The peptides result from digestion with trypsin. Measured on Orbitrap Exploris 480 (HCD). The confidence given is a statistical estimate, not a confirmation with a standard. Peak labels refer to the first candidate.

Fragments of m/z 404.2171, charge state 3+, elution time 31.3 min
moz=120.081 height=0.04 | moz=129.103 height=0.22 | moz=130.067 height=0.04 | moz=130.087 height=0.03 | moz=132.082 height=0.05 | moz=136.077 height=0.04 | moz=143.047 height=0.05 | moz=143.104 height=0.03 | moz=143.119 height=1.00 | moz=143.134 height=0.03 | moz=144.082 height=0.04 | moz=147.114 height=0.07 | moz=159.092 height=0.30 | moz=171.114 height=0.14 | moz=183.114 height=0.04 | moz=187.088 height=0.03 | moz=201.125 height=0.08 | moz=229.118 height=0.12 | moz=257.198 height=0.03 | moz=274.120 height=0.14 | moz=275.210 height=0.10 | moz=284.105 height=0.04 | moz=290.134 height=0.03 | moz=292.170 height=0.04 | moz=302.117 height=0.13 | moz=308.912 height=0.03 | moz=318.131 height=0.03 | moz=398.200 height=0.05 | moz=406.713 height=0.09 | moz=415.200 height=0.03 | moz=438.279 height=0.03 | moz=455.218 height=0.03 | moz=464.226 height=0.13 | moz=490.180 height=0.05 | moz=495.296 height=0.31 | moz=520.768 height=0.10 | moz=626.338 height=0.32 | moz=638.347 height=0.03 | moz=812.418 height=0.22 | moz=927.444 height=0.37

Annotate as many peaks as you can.
129.10 -> y1-H2O+, 130.09 -> y1-NH3+, 136.08 -> Y immonium, 143.12 -> a2+, 147.11 -> y1+, 159.09 -> W immonium, 171.11 -> b2+, 201.13 -> internal ID-CO, 229.12 -> internal ID, 257.20 -> y2-H2O+, 274.12 -> internal DW-CO, 275.21 -> y2+, 290.13 -> internal WM-CO, 292.17 -> internal YK, 302.12 -> internal DW, 318.13 -> internal WM, 398.20 -> y6-NH3++, 406.71 -> y6++, 415.20 -> internal IDW, 438.28 -> y3+, 455.22 -> y7-H2O++, 464.23 -> y7++, 490.18 -> internal DWMG, 495.30 -> y4+, 520.77 -> y8++, 626.34 -> y5+, 812.42 -> y6+, 927.44 -> y7+

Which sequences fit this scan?
* GLIDWMGYKK (very high)

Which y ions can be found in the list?
y1, y2, y3, y4, y5, y6, y7 and y8.

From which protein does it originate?
Glycosyltransferase (C3Y92_03570, A0A4P6HYF9, Solidesulfovibrio carbinolicus), residues 194 to 203.